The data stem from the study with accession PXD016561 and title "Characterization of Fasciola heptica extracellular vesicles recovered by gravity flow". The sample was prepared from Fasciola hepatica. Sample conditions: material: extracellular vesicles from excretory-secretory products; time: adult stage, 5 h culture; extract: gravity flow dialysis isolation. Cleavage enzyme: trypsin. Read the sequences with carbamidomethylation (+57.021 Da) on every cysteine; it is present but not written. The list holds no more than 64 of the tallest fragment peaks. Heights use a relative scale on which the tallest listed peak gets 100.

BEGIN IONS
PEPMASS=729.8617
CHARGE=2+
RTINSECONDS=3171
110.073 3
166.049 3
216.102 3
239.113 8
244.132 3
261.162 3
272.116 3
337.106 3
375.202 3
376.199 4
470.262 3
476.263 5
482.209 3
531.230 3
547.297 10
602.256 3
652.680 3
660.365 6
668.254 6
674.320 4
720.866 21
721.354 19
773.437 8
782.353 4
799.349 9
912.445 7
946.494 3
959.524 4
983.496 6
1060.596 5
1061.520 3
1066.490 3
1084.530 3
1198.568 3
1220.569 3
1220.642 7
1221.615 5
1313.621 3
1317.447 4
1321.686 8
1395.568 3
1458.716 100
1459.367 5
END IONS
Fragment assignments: y3 +NNK (375.202); y6 +IAT (660.365); y7 +I (773.437); y8 +W (959.524); y9 +T (1060.596); b2 +HT (239.113); b6 (799.349); b7 +I (912.445); b8 +A (983.496); b9 +T (1084.530); b10 +N (1198.568); y2-NH3 (244.132); b5-H2O (668.254); parent-H2O²⁺ (720.866); parent-NH3²⁺ (721.354); parent (1458.716); H immonium (110.073)
Best match: HTCTWIIATNNK
Match probability: 99%
Also possible: none
Mods: only the fixed ones
Calculated monoisotopic mass: 1457.7085 Da
Precursor mass error: +0.2 ppm
Source protein: CUB domain-containing protein (D915_005998, A0A4E0R982)
Taxon: Fasciola hepatica
Precursor neutral mass: 1457.709 Da